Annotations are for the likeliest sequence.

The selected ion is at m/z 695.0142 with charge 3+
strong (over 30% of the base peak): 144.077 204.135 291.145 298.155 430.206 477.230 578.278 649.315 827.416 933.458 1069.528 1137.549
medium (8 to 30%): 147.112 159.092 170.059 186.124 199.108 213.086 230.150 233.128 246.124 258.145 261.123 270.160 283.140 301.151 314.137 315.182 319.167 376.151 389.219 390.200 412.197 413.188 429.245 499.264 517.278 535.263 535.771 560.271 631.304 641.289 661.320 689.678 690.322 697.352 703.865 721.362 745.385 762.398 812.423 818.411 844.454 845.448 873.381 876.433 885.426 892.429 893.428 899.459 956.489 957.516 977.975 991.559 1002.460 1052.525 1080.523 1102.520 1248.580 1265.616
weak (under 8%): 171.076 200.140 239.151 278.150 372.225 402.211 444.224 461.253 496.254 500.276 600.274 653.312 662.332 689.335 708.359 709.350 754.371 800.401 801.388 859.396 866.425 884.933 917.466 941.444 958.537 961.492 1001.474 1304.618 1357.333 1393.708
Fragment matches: 147.112 y1+; 159.092 Imm-W; 186.124 y2-H2O+; 204.135 y2+; 213.086 int(DP); 233.128 int(PY-CO); 261.123 int(PY); 298.155 b2-NH3+; 301.151 y3-H2O+; 315.182 b2+; 319.167 y3+; 376.151 int(DPY); 389.219 int(PYK); 390.200 y4+; 402.211 a3+; 412.197 b3-H2O+; 413.188 b3-NH3+; 430.206 b3+; 461.253 int(KQGF); 477.230 y5+; 517.278 int(PYKQ); 560.271 y6-H2O+; 578.278 y6+; 631.304 y7-H2O+; 649.315 y7+; 661.320 b11++; 662.332 a5+; 689.335 precursor-NH3+++; 690.322 b5+; 697.352 y14++; 709.350 b12-NH3++; 721.362 int(PYKQGF); 745.385 y8-NH3+; 762.398 y8+; 800.401 b6-H2O+; 801.388 b6-NH3+; 818.411 b6+; 827.416 y16++; 876.433 y9+; 884.933 y17++; 933.458 y10+; 977.975 y18++; 1080.523 y11+; 1137.549 y12+; 1248.580 y13-NH3+; 1265.616 y13+; 1304.618 b11-NH3+; 1393.708 y14+
Peptide candidates:
1) KWDPYKQGFGNIATSADGK	confident
Molecular formula: C94H139N25O29 | Error: +1.8 ppm | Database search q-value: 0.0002 | Observed mass: 2082.021 Da | Residues the ladder does not order: P4-Y5

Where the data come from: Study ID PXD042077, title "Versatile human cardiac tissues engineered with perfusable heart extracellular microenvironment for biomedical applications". The specimen is from Sus scrofa domesticus. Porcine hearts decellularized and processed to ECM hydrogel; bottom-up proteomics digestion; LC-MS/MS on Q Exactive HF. Recorded for this sample: material: decellularized heart extracellular matrix hydrogel. Proteolysis: trypsin. The instrument in this experiment was Q Exactive HF; ions were fragmented by HCD.